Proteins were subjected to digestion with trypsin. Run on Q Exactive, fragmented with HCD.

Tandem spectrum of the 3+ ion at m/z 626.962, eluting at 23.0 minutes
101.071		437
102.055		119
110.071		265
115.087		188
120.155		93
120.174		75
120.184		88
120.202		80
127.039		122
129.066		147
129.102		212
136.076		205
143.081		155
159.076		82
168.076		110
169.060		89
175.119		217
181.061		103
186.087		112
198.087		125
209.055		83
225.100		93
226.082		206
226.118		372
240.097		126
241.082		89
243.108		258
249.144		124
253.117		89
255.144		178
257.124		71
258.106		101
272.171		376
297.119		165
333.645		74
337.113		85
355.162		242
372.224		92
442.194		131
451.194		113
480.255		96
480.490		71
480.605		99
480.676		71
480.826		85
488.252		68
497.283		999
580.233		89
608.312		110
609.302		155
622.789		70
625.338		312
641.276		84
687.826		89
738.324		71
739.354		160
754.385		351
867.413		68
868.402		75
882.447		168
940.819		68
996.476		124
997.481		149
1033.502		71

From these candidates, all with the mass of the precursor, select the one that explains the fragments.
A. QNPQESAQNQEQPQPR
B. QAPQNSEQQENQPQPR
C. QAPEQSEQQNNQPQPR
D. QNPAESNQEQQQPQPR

Candidate A: QNPQESAQNQEQPQPR.

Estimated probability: 99%
Marked peaks: 101.071 a1 | 102.055 E immonium | 159.076 int(SA) | 175.119 y1 | 225.100 b2-H2O | 226.082 b2-NH3 | 226.118 int(PQ) | 240.097 int(QE-H2O) | 243.108 b2 | 249.144 y4^2 | 255.144 y2-NH3 | 258.106 int(QE) | 272.171 y2 | 355.162 int(PQE) | 442.194 int(PQES) | 451.194 b4-NH3 | 480.255 y4-NH3 | 497.283 y4 | 580.233 b5-NH3 | 608.312 y5-NH3 | 625.338 y5 | 754.385 y6 | 882.447 y7 | 996.476 y8 | 997.481 y8 M+1